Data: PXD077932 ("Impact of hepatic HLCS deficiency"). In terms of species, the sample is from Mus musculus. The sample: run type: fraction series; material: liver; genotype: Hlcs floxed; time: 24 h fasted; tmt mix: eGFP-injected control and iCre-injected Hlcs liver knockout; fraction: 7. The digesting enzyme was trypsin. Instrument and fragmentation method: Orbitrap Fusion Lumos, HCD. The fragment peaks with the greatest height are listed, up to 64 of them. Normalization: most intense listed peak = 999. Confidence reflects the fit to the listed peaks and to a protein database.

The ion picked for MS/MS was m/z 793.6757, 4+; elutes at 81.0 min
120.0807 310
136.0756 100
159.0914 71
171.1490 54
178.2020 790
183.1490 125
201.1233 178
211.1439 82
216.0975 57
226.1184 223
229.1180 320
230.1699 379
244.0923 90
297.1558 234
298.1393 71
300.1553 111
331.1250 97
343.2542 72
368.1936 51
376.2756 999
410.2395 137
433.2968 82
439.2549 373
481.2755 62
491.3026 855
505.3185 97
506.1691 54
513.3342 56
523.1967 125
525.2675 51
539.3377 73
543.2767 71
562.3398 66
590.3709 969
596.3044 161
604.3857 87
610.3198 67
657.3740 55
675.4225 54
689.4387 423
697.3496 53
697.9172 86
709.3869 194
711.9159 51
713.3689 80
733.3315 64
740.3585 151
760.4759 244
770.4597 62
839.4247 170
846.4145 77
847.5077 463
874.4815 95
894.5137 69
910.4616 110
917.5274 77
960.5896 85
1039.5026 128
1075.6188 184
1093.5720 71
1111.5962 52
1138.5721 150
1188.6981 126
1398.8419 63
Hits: {"VEAPQALSENVLFGM[Oxidation]GNPLLDISAVVDK[TMT6plex]": "98%"}
Modifications: oxidation on M15 and a TMT 6/10/11-plex tag on K28
Molecular formula: C138[13C]4H232N33[15N]O45S
Error: +0.0 ppm
Matched intensity: 71%
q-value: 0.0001
Protein's organism: Mus musculus
Measured neutral mass: 3170.674 Da
Peaks accounted for: 120.08 -> Imm-F, 183.15 -> int PL-CO, 201.12 -> a2, 211.14 -> int PL, 216.10 -> int EN-CO, 226.12 -> int PQ, 229.12 -> b2, 230.17 -> tag ion, 244.09 -> int EN, 297.16 -> int APQ, 298.14 -> int EAP, 300.16 -> b3, 331.13 -> int SEN, 368.19 -> int APQA, 376.28 -> y1, 410.24 -> int PQAL, 439.25 -> int PLLD, 491.30 -> y2, 525.27 -> b5, 590.37 -> y3, 596.30 -> b6, 689.44 -> y4, 709.39 -> b7, 760.48 -> y5, 847.51 -> y6, 960.59 -> y7, 1039.50 -> b10, 1075.62 -> y8, 1138.57 -> b11, 1188.70 -> y9, 1398.84 -> y11